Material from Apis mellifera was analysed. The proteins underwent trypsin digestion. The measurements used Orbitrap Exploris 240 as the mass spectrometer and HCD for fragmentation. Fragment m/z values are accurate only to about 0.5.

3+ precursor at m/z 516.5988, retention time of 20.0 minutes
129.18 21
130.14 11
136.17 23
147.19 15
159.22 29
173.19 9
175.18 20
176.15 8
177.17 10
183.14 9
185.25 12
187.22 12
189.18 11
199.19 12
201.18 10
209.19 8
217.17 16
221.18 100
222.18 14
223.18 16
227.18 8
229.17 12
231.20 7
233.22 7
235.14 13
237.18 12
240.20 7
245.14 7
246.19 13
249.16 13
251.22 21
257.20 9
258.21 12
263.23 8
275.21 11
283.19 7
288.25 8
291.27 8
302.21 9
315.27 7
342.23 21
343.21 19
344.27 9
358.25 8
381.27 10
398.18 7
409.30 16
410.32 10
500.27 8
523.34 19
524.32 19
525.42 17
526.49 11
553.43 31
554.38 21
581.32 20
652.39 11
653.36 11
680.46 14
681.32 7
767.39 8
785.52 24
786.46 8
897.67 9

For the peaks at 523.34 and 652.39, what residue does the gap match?
The step is 129.05; glutamate (E) has residue mass 129.04 and matches it.

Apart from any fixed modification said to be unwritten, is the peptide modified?
Modifications to report: none.

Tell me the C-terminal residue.
It is arginine (R).

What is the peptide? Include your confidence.
SVRPLLDDENYAR - very strong

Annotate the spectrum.
175.18  y1
246.19  y2
409.30  y3
523.34  y4
652.39  y5
767.39  y6
187.22  b2
553.43  b5
229.17  y2-NH3
159.22  a2
315.27  a3
136.17  imm. Y

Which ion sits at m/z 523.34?
The peak at m/z 523.34 is assigned to y4, which represents the last 4 residues (NYAR), charge 1+.

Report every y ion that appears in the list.
y1, y2, y3, y4, y5 and y6.